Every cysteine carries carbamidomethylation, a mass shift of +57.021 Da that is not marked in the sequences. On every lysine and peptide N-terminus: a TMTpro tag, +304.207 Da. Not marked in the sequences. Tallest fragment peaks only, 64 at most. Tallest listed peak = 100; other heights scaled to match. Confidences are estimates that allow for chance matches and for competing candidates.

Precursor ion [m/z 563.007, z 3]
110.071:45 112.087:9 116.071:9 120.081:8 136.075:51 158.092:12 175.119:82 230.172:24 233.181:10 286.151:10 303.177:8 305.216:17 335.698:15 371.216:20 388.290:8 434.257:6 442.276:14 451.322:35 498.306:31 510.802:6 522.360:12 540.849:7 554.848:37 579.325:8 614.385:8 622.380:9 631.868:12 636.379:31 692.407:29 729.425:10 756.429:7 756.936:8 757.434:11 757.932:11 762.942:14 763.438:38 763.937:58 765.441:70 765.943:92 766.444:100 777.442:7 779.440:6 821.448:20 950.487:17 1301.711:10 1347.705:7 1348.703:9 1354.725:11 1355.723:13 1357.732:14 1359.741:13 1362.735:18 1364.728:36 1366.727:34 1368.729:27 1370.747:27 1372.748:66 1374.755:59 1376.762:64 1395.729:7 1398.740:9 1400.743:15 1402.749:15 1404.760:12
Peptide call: KEELYLQR (very high, 99%)
Molecular formula: C64[13C]14H129N15[15N]4O21; Share of listed intensity explained: 26%; From protein: Structural maintenance of chromosomes protein 4 (SMC4, Q9NTJ3); Residues the ladder does not order: none
Peak annotations:
110.071 45 ?
112.087 9 immonium R-NH3
116.071 9 ?
120.081 8 ?
136.075 51 immonium Y
158.092 12 y1-NH3
175.119 82 y1
230.172 24 ?
233.181 10 ?
286.151 10 y2-NH3
303.177 8 y2
305.216 17 cleaved tag
335.698 15 ?
371.216 20 ?
388.290 8 ?
434.257 6 ?
442.276 14 ?
451.322 35 ?
498.306 31 b3++
510.802 6 ?
522.360 12 ?
540.849 7 ?
554.848 37 b4++
579.325 8 y4
614.385 8 ?
622.380 9 ?
631.868 12 ?
636.379 31 b5++
692.407 29 y5
729.425 10 ?
756.429 7 ?
756.936 8 b7++
757.434 11 b7++ M+1
757.932 11 b7++ M+2
762.942 14 ?
763.438 38 ?
763.937 58 ?
765.441 70 ?
765.943 92 ?
766.444 100 ?
777.442 7 ?
779.440 6 ?
821.448 20 y6
950.487 17 y7
1301.711 10 ?
1347.705 7 ?
1348.703 9 ?
1354.725 11 ?
1355.723 13 ?
1357.732 14 ?
1359.741 13 ?
1362.735 18 ?
1364.728 36 ?
1366.727 34 ?
1368.729 27 ?
1370.747 27 ?
1372.748 66 ?
1374.755 59 ?
1376.762 64 ?
1395.729 7 ?
1398.740 9 ?
1400.743 15 ?
1402.749 15 ?
1404.760 12 ?

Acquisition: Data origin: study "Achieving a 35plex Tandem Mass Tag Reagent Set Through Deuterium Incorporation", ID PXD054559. The sample analysed here came from Homo sapiens. Protein digestion was performed with trypsin. Fragmentation: HCD.